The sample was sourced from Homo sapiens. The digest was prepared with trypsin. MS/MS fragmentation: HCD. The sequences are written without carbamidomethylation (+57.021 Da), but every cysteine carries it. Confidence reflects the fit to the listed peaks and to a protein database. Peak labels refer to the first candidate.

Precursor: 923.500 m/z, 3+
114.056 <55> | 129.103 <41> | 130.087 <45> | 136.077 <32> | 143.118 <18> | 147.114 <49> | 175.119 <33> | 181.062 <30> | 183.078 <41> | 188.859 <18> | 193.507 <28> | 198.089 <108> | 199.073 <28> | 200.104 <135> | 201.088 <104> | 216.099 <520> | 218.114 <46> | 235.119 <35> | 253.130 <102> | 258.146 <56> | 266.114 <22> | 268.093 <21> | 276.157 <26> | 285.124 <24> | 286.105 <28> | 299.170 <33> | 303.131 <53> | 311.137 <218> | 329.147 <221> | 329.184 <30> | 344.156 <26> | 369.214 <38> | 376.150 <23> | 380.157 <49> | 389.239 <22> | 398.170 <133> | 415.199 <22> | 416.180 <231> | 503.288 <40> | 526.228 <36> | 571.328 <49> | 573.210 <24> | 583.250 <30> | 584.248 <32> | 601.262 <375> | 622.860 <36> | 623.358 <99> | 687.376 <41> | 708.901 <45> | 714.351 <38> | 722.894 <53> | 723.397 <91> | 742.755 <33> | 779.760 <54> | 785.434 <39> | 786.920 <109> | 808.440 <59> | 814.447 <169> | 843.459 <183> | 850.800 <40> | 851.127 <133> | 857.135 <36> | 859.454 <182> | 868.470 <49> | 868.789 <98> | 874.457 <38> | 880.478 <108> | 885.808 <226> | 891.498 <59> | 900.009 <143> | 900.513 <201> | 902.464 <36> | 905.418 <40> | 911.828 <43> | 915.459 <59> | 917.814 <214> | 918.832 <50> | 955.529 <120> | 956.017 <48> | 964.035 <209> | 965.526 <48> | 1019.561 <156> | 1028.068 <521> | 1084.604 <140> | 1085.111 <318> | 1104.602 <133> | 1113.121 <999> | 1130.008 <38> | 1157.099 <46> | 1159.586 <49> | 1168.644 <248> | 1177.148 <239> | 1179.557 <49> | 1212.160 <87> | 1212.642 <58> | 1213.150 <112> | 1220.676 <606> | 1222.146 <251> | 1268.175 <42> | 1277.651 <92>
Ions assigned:
175.119 y(1) +R
622.860 y(11)++
687.376 y(12)++ +E
722.894 y(13)++ +A
786.920 y(14)++ +Q
843.459 y(15)++ +L
900.009 y(16)++ +L
964.035 y(17)++ +Q
1028.068 y(18)++ +Q
1084.604 y(19)++ +I
1113.121 y(20)++ +G
1177.148 y(21)++ +Q
1220.676 y(22)++ +S
885.808 y(24)+++ +SQ
114.056 b(1) +(+42.01)-A
201.088 b(2) +S
329.147 b(3) +Q
416.180 b(4) +S
601.262 b(6) +QG
714.351 b(7) +I
1104.602 b(20)++
891.498 y(16)-NH3++
955.529 y(17)-NH3++
1019.561 y(18)-NH3++
1168.644 y(21)-NH3++
1212.160 y(22)-NH3++
183.078 b(2)-H2O
311.137 b(3)-H2O
398.170 b(4)-H2O
526.228 b(5)-H2O
583.250 b(6)-H2O
917.814 prec-NH3+++
198.089 int SQ-H2O
200.104 int QA
216.099 int SQ
258.146 int EK
299.170 int QGI
303.131 int SQS
329.184 int AEK
344.156 int QSQ
723.397 y(13)++ 13C
900.513 y(16)++ 13C
1085.111 y(19)++ 13C
Rank 1: (+42.01)-ASQSQGIQQLLQAEKRAAEKVSEAR
Assignment confidence: almost certain, 99%
Modified residues: acetylation on the N-terminus; Elemental formula: C115H198N38O41; Theoretical neutral mass: 2767.4577 Da; Bond coverage: 16 of 24; Organism: Homo sapiens